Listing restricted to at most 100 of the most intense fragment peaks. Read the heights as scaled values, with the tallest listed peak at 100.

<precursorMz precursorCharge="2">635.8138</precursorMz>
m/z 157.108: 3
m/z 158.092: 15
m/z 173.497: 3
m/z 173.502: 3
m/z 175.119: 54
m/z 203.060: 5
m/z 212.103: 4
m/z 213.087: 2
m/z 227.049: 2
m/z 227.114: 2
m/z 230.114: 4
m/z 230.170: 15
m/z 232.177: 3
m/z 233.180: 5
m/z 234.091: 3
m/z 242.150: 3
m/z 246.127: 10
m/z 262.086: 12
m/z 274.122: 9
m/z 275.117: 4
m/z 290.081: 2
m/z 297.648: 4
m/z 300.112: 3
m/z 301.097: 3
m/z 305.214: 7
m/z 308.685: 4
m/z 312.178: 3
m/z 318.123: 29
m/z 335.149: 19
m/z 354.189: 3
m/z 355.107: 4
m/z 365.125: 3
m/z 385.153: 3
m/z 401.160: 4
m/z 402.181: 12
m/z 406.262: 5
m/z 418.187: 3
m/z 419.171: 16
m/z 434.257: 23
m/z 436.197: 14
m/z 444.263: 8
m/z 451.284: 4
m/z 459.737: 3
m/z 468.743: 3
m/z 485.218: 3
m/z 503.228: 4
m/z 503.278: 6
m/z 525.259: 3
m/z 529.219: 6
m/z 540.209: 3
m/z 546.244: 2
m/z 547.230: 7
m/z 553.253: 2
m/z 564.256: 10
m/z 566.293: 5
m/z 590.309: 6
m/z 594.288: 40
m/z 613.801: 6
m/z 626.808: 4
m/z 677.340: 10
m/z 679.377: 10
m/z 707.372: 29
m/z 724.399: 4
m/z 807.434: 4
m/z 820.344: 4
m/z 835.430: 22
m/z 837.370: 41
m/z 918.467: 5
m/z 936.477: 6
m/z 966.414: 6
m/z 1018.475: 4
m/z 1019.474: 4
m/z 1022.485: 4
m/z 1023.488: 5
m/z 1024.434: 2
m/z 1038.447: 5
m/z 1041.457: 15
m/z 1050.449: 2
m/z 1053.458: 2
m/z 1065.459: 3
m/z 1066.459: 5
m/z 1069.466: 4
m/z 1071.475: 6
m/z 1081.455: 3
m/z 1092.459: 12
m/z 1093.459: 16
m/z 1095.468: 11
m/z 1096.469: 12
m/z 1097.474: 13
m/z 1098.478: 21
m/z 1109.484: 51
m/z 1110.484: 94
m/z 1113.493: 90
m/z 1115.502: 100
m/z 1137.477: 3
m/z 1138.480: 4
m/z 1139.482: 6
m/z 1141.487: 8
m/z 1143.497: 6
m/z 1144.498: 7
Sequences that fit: {"(tmtpro)-EC(cam)LQTC(cam)R": "99%"}
PTMs: a TMTpro tag on the N-terminus, carbamidomethylation on C2 and carbamidomethylation on C6 | Chemical formula: C44[13C]7H88N14[15N]2O17S2 | Calculated monoisotopic mass: 1269.6130 Da | Mass error: +0.0 ppm | Protein's organism: Rattus norvegicus | Observed mass: 1269.613 Da
Labelled peaks: y1-18 at 157.108, y1-17 at 158.092, y1 at 175.119, tag ion at 305.214, y2-17 at 318.123, y2 at 335.149, internal-C(cam)LQ at 402.181, a1 at 406.262, y3-18 at 418.187, y3-17 at 419.171, b1 at 434.257, y3 at 436.197, internal-C(cam)LQT at 503.228, y4-18 at 546.244, y4-17 at 547.230, y4 at 564.256, a2 at 566.293, b2 at 594.288, p-18^2+ at 626.808, y5 at 677.340, a3 at 679.377, b3 at 707.372, a4 at 807.434, y6-17 at 820.344, b4 at 835.430, y6 at 837.370, b5-18 at 918.467, b5 at 936.477

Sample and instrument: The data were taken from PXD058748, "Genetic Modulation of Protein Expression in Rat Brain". The sample was sourced from Rattus norvegicus. Sample details: material: whole brain. Proteolysis: trypsin. Setup: Orbitrap Fusion, HCD.